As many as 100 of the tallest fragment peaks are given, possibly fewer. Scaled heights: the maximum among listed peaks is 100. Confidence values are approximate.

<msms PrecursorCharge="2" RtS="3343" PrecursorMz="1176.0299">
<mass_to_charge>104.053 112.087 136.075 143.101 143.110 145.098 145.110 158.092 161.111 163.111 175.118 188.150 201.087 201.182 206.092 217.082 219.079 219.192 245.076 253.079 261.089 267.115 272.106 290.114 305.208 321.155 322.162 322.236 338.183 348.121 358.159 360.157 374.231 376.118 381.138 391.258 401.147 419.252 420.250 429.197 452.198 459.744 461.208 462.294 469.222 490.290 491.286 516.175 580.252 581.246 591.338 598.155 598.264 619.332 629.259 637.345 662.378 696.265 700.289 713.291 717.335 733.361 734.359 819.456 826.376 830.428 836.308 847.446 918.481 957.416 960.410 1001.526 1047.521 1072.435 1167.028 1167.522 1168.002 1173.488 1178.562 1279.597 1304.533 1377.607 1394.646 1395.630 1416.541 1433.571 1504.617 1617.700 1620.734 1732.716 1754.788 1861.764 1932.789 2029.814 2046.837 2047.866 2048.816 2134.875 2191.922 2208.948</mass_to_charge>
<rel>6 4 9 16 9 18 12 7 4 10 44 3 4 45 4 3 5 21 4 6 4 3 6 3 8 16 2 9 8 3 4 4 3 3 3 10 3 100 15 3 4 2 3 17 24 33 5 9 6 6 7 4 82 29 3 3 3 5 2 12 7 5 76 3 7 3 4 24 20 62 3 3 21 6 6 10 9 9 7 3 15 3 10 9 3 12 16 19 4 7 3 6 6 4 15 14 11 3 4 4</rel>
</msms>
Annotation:
y1	175.118
y2	338.183
y3	469.222
y4	598.264
y5	713.291
y6	826.376
y7	957.416
y8	1072.435
y9	1173.488
y10	1304.533
y11	1433.571
y12	1504.617
y13	1617.700
y14	1732.716
y15	1861.764
y16	1932.789
b1	419.252
b2	490.290
b3	619.332
b4	734.359
b5	847.446
b6	918.481
b7	1047.521
b8	1178.562
b9	1279.597
b10	1394.646
y1-NH3	158.092
y2-NH3	321.155
y3-NH3	452.198
y4-H2O	580.252
y5-NH3	696.265
y11-NH3	1416.541
b4-NH3	717.335
b5-NH3	830.428
b10-NH3	1377.607
b12-H2O	1620.734
a1	391.258
a2	462.294
a3	591.338
prec-H2O++	1167.028
prec-NH3++	1167.522
internal AE	201.087
internal TD	217.082
internal ED	245.076
internal EM	261.089
internal MTD	348.121
internal EDL	358.159
internal DML	360.157
internal DEM	376.118
internal AEDL	429.197
internal TDML	461.208
immonium M	104.053
immonium R-NH3	112.087
immonium Y	136.075
Proposed sequence: (itraq8)-NAEDLAEMTDMLDEMYR
Confidence in the match: confident
Could also be: none close
Theoretical neutral mass: 2350.0434 Da | Bond coverage: 16 of 16 | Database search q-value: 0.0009 | Protein match: Laminin subunit beta-1 (C7M84_007646, A0A423TBN1) | Organism: Penaeus vannamei | Precursor neutral mass: 2350.045 Da | Stretches of unproven order: none

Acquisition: Origin (species): Penaeus vannamei. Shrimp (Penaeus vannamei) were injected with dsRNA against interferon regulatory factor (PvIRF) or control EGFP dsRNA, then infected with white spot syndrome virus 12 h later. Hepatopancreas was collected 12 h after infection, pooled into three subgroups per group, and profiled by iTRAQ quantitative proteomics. Sample conditions: material: hepatopancreas; treatment: white spot syndrome virus infection; time: 12 h post infection. Peptides were produced with trypsin as the protease. The instrument in this experiment was Q Exactive HF.